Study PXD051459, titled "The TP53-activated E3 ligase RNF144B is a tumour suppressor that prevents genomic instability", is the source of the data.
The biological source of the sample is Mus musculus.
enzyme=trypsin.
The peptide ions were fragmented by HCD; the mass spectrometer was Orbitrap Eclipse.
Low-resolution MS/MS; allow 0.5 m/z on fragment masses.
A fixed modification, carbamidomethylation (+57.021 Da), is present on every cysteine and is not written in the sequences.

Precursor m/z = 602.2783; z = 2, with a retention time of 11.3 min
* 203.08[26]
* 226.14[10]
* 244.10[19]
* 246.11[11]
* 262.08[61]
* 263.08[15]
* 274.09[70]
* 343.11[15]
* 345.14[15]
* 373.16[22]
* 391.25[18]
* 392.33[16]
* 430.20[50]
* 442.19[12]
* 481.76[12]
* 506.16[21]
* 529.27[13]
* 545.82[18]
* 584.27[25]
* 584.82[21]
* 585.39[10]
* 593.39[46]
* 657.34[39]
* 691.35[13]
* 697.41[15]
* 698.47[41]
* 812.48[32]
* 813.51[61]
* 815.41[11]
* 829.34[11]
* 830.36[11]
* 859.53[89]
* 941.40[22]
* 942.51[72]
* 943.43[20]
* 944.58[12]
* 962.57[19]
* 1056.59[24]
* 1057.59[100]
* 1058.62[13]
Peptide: SDAAPAASDSKPS
Est. probability: 0.99
Modified residues: none
Elemental formula: C48H78N14O22
Error: +0.4 ppm
Backbone bonds with an ion: 5 of 12
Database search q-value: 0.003
Precursor neutral mass: 1202.542 Da
Peak identities: b2 or y2 at 203.08 | a3 at 246.11 | b3 at 274.09 | b4 at 345.14 | y9++ at 430.20 | b5 at 442.19 | b7 at 584.27 | p-H2O++ at 593.39 | y7 at 691.35 | y9 at 859.53